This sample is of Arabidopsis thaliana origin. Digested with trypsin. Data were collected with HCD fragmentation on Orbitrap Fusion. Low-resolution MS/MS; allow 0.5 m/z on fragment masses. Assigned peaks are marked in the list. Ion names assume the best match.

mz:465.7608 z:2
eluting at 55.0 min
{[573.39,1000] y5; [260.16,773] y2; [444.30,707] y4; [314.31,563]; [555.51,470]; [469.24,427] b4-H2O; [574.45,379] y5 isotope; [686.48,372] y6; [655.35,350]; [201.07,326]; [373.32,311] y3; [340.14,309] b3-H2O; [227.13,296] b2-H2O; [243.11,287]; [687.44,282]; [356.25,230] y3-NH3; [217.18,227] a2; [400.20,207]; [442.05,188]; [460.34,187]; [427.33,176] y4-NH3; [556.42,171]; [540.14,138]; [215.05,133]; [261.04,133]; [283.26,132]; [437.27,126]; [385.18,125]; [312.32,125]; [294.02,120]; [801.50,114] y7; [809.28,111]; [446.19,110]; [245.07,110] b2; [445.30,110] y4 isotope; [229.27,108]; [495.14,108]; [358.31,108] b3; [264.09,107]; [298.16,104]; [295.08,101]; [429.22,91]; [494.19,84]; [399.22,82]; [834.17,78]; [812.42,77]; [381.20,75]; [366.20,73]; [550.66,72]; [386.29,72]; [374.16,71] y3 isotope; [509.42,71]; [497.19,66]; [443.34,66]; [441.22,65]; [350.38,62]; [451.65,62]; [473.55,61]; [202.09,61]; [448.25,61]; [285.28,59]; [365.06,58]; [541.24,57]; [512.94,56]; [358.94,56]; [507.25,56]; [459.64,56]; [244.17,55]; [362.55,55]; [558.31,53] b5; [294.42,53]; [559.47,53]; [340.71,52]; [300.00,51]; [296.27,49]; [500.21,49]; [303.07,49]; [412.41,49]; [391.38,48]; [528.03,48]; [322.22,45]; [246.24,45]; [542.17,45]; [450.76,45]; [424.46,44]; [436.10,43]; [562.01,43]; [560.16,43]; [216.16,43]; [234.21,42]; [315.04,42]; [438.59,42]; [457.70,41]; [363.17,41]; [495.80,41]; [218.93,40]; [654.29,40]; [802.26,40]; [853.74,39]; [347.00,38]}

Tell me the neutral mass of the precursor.
Computed: 929.507 Da. Method: (m/z − 1.00728) × 2.

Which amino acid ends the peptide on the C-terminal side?
K = lysine.

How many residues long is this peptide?
8 residues.

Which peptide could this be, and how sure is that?
EDLEALIK - very strong, 99%

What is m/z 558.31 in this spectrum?
m/z 558.31 is due to b5, that is, the first 5 residues (EDLEA), charge 1+.